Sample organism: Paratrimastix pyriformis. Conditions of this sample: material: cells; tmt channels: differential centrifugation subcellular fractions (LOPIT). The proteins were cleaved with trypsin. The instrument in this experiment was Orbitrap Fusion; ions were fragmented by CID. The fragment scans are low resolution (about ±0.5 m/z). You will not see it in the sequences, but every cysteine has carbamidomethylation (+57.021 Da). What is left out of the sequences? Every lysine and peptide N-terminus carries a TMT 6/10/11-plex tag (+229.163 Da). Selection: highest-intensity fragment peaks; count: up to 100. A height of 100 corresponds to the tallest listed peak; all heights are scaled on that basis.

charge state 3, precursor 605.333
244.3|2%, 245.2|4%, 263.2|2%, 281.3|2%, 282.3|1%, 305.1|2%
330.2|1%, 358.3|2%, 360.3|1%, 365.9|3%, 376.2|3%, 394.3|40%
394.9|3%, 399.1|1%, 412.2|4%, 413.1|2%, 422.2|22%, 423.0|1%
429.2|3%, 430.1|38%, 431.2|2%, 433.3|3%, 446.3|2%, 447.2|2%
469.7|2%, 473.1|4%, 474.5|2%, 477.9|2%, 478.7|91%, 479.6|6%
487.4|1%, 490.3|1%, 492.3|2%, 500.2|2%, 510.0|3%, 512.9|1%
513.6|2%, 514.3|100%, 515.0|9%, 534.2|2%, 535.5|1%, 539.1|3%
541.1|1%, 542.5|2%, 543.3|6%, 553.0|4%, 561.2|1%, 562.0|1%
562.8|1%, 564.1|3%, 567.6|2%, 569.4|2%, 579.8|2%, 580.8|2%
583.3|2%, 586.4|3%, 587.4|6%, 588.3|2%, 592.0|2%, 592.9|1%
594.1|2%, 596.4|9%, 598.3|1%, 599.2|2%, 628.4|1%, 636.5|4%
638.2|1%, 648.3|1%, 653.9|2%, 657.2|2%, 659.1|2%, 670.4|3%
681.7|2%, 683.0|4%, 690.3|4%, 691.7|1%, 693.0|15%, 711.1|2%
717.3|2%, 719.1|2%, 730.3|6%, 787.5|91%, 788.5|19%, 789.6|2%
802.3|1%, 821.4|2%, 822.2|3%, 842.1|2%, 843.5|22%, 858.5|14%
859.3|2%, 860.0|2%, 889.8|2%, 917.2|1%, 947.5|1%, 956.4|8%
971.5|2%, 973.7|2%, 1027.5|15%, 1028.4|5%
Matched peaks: y5 = 543.3 | y6 = 690.3 | y7 = 787.5 | y7²⁺ = 394.3 | y8 = 858.5 | b5 = 730.3 | b6 = 843.5 | b6²⁺ = 422.2 | b7 = 956.4 | b7²⁺ = 478.7 | b8 = 1027.5 | b8²⁺ = 514.3 | b11²⁺ = 693.0 | y4-H2O = 412.2 | b2-H2O = 429.2 | y8²⁺ or y4 = 430.1 | y7 13C = 788.5 | y8 13C = 859.3 | b8 13C = 1028.4
Possible peptides:
1) GCPDALLAPFLPSAR | 0.99
Theoretical neutral mass: 1812.9759 Da | Bond coverage: 7 of 14 | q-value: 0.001 | Protein match: Xanthine dehydrogenase (PAPYR_7482, A0ABQ8UD14) | Position in protein: 966-980